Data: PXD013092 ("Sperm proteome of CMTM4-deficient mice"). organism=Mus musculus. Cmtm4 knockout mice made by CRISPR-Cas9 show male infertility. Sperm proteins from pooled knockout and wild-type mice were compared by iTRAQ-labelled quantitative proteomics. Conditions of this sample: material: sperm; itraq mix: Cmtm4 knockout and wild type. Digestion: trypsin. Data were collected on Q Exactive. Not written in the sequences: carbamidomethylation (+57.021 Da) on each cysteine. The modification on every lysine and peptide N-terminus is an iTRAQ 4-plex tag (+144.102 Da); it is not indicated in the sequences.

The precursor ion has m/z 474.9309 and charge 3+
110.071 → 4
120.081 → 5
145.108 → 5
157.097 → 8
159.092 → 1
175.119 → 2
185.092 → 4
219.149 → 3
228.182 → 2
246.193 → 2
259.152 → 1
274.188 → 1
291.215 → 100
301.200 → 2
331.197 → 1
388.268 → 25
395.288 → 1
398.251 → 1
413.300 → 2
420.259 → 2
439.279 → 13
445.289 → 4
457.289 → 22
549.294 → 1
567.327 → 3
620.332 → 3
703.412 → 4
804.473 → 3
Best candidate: FAWAVHFEK
How sure: almost certain
Modified residues: only the fixed ones
Elemental formula: C65[13C]6H99N15[15N]2O14
Calculated mass: 1421.7699 Da
Intensity explained: 55%
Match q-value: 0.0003
Protein match: Large subunit GTPase 1 homolog (Lsg1, Q3UM18)
Position in protein: 223-231
Observed mass: 1421.771 Da
Order not fixed by the main ion series: F1-W3, V5-H6
Interpreted peaks: 291.215 -> y1+, 420.259 -> y2+, 567.327 -> y3+, 549.294 -> b3+, 620.332 -> b4+, 274.188 -> y1-NH3+, 110.071 -> Imm-H, 120.081 -> Imm-F, 159.092 -> Imm-W, 145.108 -> tag ion